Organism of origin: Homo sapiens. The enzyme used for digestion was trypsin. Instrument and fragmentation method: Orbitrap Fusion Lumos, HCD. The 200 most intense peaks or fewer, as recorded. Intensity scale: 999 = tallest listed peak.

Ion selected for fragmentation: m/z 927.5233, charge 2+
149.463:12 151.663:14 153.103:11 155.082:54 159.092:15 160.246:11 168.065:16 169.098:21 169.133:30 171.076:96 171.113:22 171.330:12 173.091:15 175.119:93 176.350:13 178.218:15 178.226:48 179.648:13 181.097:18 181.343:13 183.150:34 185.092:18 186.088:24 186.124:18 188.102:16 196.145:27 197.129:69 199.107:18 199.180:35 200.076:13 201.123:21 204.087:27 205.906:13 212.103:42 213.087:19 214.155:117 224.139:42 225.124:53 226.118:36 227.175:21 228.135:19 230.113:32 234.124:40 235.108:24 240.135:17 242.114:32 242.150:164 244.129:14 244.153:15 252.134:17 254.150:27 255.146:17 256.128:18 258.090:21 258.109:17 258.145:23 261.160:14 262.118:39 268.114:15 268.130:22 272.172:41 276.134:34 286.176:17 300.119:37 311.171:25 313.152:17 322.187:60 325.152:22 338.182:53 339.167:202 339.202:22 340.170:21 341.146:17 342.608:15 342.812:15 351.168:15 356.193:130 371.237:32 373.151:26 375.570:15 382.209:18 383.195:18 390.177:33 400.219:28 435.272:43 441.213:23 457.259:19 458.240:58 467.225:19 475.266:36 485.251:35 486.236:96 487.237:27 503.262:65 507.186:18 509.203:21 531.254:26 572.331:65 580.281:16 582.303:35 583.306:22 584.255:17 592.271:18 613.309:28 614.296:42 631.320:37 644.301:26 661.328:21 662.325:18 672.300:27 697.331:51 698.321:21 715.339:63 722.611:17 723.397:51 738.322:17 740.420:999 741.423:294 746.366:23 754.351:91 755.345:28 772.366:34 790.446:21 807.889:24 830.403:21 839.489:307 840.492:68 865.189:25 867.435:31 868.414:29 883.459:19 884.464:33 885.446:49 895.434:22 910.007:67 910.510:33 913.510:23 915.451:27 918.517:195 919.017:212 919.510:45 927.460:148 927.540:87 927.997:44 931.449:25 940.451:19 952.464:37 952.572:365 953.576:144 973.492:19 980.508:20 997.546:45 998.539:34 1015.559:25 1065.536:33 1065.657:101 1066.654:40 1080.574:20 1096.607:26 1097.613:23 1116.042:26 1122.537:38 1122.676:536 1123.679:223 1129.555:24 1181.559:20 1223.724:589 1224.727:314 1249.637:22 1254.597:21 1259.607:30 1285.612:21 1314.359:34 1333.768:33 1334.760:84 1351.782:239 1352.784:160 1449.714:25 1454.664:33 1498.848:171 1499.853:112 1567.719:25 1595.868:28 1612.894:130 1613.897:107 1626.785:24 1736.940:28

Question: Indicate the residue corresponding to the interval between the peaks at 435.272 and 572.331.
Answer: The distance between the peaks is 137.059, which fits the residue mass of histidine (H), 137.059.

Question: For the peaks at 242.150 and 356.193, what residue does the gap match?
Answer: Here the gap is 114.043, a match for asparagine (N) with its residue mass of 114.043.

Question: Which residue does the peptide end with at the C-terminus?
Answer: Arginine (R).

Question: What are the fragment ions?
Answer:
PA internal	169.098
VP-CO internal	169.133
GL internal	171.113
y1+	175.119
VP internal	197.129
LL-CO internal	199.180
QT-H2O internal	212.103
a2+	214.155
b2-H2O+	224.139
b2-NH3+	225.124
LL internal	227.175
LN internal	228.135
QT internal	230.113
NF-CO internal	234.124
b2+	242.150
IF internal	261.160
NF internal	262.118
FQ internal	276.134
y2+	322.187
b3-H2O+	338.182
b3-NH3+	339.167
b3-NH3+ 13C	340.170
b3+	356.193
NFQ internal	390.177
QTGL internal	400.219
y3+	435.272
a4+	475.266
b4-H2O+	485.251
b4-NH3+	486.236
b4-NH3+ 13C	487.237
b4+	503.262
y4+	572.331
b5-H2O+	613.309
b5-NH3+	614.296
b5+	631.320
b6-NH3+	715.339
y6-NH3+	723.397
y6+	740.420
y6+ 13C	741.423
b7-NH3+	772.366
y7+	839.489
y7+ 13C	840.492
b8-H2O+	884.464
b8-NH3+	885.446
parent-H2O++	918.517
parent-H2O++ 13C	919.017
y8+	952.572
y8+ 13C	953.576
b9-H2O+	997.546
b9+	1015.559
y9+	1065.657
y9+ 13C	1066.654
b10-H2O+	1096.607
b10-H2O+ 13C	1097.613
y10+	1122.676
y10+ 13C	1123.679
y11+	1223.724
y11+ 13C	1224.727
y12-H2O+	1333.768
y12-NH3+	1334.760
y12+	1351.782
y12+ 13C	1352.784
y13+	1498.848
y13+ 13C	1499.853
y14-NH3+	1595.868
y14+	1612.894
y14+ 13C	1613.897

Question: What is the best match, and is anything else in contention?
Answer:
1) QLNFQTGLLVPAHIFR (99%)